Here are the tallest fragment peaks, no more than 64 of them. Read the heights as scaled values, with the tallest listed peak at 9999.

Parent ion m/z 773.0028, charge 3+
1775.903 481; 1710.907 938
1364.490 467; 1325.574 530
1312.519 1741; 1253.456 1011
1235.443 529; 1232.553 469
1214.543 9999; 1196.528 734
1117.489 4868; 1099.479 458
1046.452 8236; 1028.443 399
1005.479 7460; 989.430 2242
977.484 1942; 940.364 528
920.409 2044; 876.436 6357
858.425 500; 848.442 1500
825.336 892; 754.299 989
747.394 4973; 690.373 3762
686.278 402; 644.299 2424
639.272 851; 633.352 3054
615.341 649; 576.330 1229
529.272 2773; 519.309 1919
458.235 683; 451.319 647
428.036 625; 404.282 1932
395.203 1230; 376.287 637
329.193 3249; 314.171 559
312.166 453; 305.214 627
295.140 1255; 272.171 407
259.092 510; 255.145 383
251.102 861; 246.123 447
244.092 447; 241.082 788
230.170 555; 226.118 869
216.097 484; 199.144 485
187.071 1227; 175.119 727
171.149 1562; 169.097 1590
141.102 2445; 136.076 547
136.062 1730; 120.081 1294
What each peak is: 175.119 = y1 +R; 272.171 = y2 +P; 329.193 = y3 +G; 458.235 = y4 +E; 529.272 = y5 +A; 644.299 = y6 +D; 920.409 = y8 +FE; 1312.519 = y12; 404.282 = b1 +[+304.2071]-V; 519.309 = b2 +D; 576.330 = b3 +G; 633.352 = b4 +G; 690.373 = b5 +G; 747.394 = b6 +G; 876.436 = b7 +E; 1005.479 = b8 +E; 255.145 = y2-NH3; 312.166 = y3-NH3; 989.430 = y9-H3PO4; 1046.452 = y10-H3PO4; 1117.489 = y11-H3PO4; 1214.543 = y12-H3PO4; 615.341 = b4-H2O; 858.425 = b7-H2O; 376.287 = a1; 848.442 = a7; 977.484 = a8; 141.102 = internal-PA-CO; 169.097 = internal-PA; 187.071 = internal-GE; 226.118 = internal-PAG; 241.082 = internal-EE-H2O; 244.092 = internal-GGE; 259.092 = internal-EE; 120.081 = imm. F; 305.214 = tag ion
Interpretation: [+304.2071]-VDGGGGEEPAGS[+79.9663]FEDAEGPR
Confidence: 99%
Other candidates: nothing close
Modified residues: a TMTpro tag on the N-terminus and phosphorylation on S12; Calculated mass: 2315.9868 Da; Precursor error: -0.1 ppm; Explained intensity: 81%; Precursor neutral mass: 2315.987 Da

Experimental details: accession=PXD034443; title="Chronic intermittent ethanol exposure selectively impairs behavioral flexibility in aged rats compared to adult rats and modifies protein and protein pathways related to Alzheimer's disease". In terms of species, the sample is from Rattus norvegicus. Sample conditions: material: hippocampus; time: aged (70 weeks old at start); extract: phosphopeptide enrichment; tmt mix: ethanol gavage and water gavage rats; fraction: 11. Protein digestion was performed with trypsin. Analysis was carried out on Q Exactive HF.